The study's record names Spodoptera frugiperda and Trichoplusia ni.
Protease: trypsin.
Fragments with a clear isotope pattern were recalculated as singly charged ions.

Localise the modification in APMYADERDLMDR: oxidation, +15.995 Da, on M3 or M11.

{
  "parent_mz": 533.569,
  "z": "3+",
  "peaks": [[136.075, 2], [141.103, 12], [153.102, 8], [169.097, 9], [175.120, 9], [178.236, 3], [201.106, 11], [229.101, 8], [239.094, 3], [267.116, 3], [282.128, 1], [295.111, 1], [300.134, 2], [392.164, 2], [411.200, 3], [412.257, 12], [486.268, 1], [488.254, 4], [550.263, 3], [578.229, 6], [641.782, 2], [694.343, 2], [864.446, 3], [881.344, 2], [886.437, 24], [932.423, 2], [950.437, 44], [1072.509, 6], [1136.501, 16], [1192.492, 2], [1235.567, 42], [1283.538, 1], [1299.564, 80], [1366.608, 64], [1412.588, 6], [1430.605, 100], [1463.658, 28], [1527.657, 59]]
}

Checked against y7 at 950.437, y9 at 1136.501 and y10 at 1299.564: M11 fits, no fit for M3. The site is M11, and the peptide is written APMYADERDLM[Oxidation]DR.

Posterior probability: 99%
Annotation:
imm(Y)	136.075
a2	141.103
b2	169.097
y1	175.120
internal-PM-CO	201.106
internal-PM	229.101
internal-MY-CO	267.116
b3-H2O	282.128
internal-MY	295.111
internal-PMY	392.164
y6++	411.200
y4-CH4SO	486.268
y4	550.263
internal-PMYAD	578.229
y7-CH4SO	886.437
y7-H2O	932.423
y7	950.437
y9-CH4SO	1072.509
y9	1136.501
y10-CH4SO	1235.567
y10	1299.564
y11-CH4SO	1366.608
y11-H2O	1412.588
y11	1430.605
y12-CH4SO	1463.658
y12	1527.657